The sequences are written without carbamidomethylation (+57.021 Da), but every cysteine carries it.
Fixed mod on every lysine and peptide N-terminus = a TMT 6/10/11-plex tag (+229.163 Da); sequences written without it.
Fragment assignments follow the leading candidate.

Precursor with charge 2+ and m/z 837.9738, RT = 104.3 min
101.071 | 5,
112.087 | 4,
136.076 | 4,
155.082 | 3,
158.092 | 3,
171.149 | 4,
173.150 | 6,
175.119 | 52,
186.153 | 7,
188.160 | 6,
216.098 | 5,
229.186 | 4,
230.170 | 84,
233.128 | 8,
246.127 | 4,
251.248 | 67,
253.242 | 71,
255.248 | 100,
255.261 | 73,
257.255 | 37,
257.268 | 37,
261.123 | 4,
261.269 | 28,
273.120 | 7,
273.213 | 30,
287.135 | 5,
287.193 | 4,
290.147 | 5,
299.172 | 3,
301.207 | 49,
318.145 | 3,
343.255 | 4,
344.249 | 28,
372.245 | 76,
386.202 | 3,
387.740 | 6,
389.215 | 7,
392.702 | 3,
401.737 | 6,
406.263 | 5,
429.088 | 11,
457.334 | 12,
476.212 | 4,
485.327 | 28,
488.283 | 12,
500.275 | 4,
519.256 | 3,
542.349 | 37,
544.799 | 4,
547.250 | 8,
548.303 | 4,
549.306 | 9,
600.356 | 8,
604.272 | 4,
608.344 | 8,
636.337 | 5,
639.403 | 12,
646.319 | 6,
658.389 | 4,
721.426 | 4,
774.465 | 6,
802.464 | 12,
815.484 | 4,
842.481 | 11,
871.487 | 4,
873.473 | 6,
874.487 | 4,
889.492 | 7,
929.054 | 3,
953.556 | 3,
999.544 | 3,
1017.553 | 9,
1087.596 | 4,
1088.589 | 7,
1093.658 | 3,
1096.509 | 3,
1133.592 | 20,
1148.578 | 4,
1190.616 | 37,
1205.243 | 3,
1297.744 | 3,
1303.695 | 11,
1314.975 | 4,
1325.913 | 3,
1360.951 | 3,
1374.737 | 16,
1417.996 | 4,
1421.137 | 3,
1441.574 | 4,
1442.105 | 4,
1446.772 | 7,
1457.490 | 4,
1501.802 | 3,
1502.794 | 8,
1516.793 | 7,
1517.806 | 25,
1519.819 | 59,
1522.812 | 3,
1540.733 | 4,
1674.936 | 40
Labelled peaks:
tag ion	230.170
b(2)	372.245
y(1)	175.119
b(1)	301.207
precursor	1674.936
y(11)	1190.616
b(4)	542.349
a(1)	273.213
b(3)	485.327
a(2)	344.249
y(10)	1133.592
y(13)	1374.737
b(5)	639.403
a(3)	457.334
b(6)	802.464
y(4)	488.283
y(12)	1303.695
b(8)	1017.553
int PYSQA	547.250
y(3)	389.215
y(2)-17	273.120
b(9)	1088.589
b(7)	889.492
y(8)	873.473
int PYSQAV	646.319
int SQA	287.135
y(2)	290.147
Q immonium	101.071
Y immonium	136.076
y(6)	658.389
int PYSQ	476.212
R-17 immonium	112.087
b(7)-18	871.487
y(1)-17	158.092
int SQAV	386.202
int GPY	318.145
b(8)-18	999.544
int QAV	299.172
Sequence: AAIGPYSQAVVVDR, 0.99
Calculated mass: 1673.9304 Da | Precursor mass error: +1.6 ppm | Explained intensity: 47% | Bonds covered: 13 of 13 | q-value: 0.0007 | Measured neutral mass: 1673.933 Da | Termini: one end was not made by the enzyme | Residues the ladder does not order: none

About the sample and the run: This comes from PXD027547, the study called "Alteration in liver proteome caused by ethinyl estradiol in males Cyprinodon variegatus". Species of origin: Cyprinodon variegatus. The sample: run type: fraction series; material: liver; sex: male; TMT mix: 5 ethinyl estradiol 100 ng/L pools and 5 solvent control (DMSO) pools; time: 7 days exposure. The digest was prepared with trypsin. The instrument in this experiment was LTQ Orbitrap Elite.